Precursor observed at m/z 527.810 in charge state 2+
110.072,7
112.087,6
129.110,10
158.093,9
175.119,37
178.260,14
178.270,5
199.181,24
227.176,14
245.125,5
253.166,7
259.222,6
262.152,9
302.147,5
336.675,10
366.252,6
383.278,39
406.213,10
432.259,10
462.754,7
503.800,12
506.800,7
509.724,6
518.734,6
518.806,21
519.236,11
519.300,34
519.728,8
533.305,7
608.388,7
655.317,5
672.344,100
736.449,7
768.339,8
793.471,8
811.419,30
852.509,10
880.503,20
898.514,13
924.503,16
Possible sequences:
1. ILRPQQGSR (confidence 99%)
Modified residues: none; Elemental formula: C44H79N17O13; Theoretical neutral mass: 1053.6043 Da; Intensity explained: 76%; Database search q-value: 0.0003
Annotation:
175.119: y1
262.152: y2
672.344: y6
336.675: y6(2+)
227.176: b2
383.278: b3
608.388: b5
736.449: b6
793.471: b7
880.503: b8
158.093: y1-NH3
245.125: y2-NH3
302.147: y3-NH3
655.317: y6-NH3
811.419: y7-NH3
406.213: y7-NH3(2+)
924.503: y8-NH3
462.754: y8-NH3(2+)
366.252: b3-NH3
199.181: a2
852.509: a8
518.806: precursor-H2O(2+)
519.300: precursor-NH3(2+)
112.087: R-NH3 immonium

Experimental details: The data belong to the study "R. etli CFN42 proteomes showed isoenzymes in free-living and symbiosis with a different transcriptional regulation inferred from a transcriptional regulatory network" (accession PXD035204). Species of origin: Rhizobium etli CFN 42. Recorded for this sample: strain: CFN42; material: free-living cells; setting: free-living culture; time: 6 h growth; medium: minimal medium with ammonium chloride and succinate. Digestion: trypsin. Fragmentation: HCD; instrument: LTQ.